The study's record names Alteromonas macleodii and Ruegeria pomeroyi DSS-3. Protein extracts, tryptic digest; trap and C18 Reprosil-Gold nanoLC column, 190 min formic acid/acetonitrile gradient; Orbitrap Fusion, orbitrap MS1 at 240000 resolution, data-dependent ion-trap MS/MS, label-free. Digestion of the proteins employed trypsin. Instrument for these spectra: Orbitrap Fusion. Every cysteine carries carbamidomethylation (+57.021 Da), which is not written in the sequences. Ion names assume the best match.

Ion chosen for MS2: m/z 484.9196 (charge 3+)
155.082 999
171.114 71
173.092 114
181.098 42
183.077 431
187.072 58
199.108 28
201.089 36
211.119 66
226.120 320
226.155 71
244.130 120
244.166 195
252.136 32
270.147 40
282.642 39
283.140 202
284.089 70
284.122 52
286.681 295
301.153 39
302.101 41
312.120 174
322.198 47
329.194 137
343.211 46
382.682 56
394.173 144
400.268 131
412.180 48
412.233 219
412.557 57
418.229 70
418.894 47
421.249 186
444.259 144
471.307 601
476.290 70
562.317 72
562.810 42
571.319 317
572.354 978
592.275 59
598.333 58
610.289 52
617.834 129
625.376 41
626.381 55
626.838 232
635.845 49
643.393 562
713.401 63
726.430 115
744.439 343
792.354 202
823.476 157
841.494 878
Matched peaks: y(2) +PK = 244.166 | y(3) +R = 400.268 | y(4) +A = 471.307 | y(5) +T = 572.354 | y(5)^2 = 286.681 | y(6) +A = 643.393 | y(6)^2 = 322.198 | y(7) +T = 744.439 | y(8) +P = 841.494 | y(8)^2 = 421.249 | y(11)^2 +GDK = 571.319 | y(12)^2 +E = 635.845 | b(2) +(-17.03)-QA = 183.077 | b(3) +E = 312.120 | y(2)-H2O = 226.155 | y(6)-H2O = 625.376 | y(7)-H2O = 726.430 | y(8)-H2O = 823.476 | y(9)-H2O^2 = 476.290 | y(11)-H2O^2 = 562.317 | y(11)-NH3^2 = 562.810 | y(12)-H2O^2 = 626.838 | b(8)-H2O = 792.354 | a(2) = 155.082 | a(3) = 284.122 | int(PT-CO) = 171.114 | int(TA) = 173.092 | int(PT-H2O) = 181.098 | int(EG) = 187.072 | int(PT) = 199.108 | int(AE) = 201.089 | int(DK) = 244.130 | int(PTA-H2O) = 252.136 | int(PTA) = 270.147 | int(EGD-H2O) = 284.089 | int(GDK) = 301.153 | int(EGD) = 302.101 | int(TAR) = 329.194 | int(PTATAR) = 598.333
Peptide candidates:
- (-17.03)-QAEGDKPTATARPK (0.99)
PTMs: cyclisation to pyroglutamate on the N-terminus
Molecular formula: C61H101N19O22
Precursor error: +0.1 ppm
Share of listed intensity explained: 82%
Bond coverage: 9 of 13
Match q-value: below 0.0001
Protein match: Chromosome partitioning protein parB (parB, Q5LWG0)
Neutral mass: 1451.737 Da
Order taken from the database: Q1-A2, G4-K6, P13-K14